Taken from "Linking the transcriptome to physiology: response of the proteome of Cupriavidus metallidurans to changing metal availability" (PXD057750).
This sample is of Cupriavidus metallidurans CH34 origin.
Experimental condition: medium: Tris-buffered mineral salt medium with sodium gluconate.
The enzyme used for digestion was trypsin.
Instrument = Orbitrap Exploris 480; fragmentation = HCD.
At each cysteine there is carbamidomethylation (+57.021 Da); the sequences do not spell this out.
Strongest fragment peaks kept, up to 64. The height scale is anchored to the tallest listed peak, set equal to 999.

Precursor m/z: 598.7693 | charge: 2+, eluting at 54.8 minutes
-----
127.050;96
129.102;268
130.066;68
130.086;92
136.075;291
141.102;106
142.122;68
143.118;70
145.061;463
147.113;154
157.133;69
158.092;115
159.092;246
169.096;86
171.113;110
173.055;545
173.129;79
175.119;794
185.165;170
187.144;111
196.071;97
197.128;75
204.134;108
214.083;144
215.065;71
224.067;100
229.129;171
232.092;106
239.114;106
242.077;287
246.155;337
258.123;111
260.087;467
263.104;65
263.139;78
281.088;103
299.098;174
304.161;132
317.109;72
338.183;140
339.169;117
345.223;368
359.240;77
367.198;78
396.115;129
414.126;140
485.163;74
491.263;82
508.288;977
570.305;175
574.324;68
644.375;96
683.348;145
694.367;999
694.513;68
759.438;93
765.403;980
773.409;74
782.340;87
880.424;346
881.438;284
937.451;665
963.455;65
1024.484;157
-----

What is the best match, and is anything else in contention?
1) DGSGDAWYVAR (99%)

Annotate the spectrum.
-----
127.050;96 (unassigned)
129.102;268 (unassigned)
130.066;68 (unassigned)
130.086;92 (unassigned)
136.075;291 (imm(Y))
141.102;106 (unassigned)
142.122;68 (unassigned)
143.118;70 (internal VA-CO)
145.061;463 (a2)
147.113;154 (unassigned)
157.133;69 (unassigned)
158.092;115 (y1-NH3)
159.092;246 (imm(W))
169.096;86 (unassigned)
171.113;110 (internal VA)
173.055;545 (b2)
173.129;79 (unassigned)
175.119;794 (y1)
185.165;170 (unassigned)
187.144;111 (unassigned)
196.071;97 (unassigned)
197.128;75 (unassigned)
204.134;108 (unassigned)
214.083;144 (unassigned)
215.065;71 (unassigned)
224.067;100 (unassigned)
229.129;171 (y2-NH3)
232.092;106 (a3)
239.114;106 (unassigned)
242.077;287 (b3-H2O)
246.155;337 (y2)
258.123;111 (internal AW)
260.087;467 (b3)
263.104;65 (unassigned)
263.139;78 (internal YV)
281.088;103 (unassigned)
299.098;174 (b4-H2O)
304.161;132 (unassigned)
317.109;72 (b4)
338.183;140 (unassigned)
339.169;117 (unassigned)
345.223;368 (y3)
359.240;77 (unassigned)
367.198;78 (unassigned)
396.115;129 (unassigned)
414.126;140 (b5-H2O)
485.163;74 (b6-H2O)
491.263;82 (y4-NH3)
508.288;977 (y4)
570.305;175 (unassigned)
574.324;68 (unassigned)
644.375;96 (unassigned)
683.348;145 (unassigned)
694.367;999 (y5)
694.513;68 (unassigned)
759.438;93 (unassigned)
765.403;980 (y6)
773.409;74 (unassigned)
782.340;87 (unassigned)
880.424;346 (y7)
881.438;284 (unassigned)
937.451;665 (y8)
963.455;65 (unassigned)
1024.484;157 (y9)
-----

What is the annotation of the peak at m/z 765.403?
What appears at m/z 765.403 is y6, namely the last 6 residues (AWYVAR), charge 1+.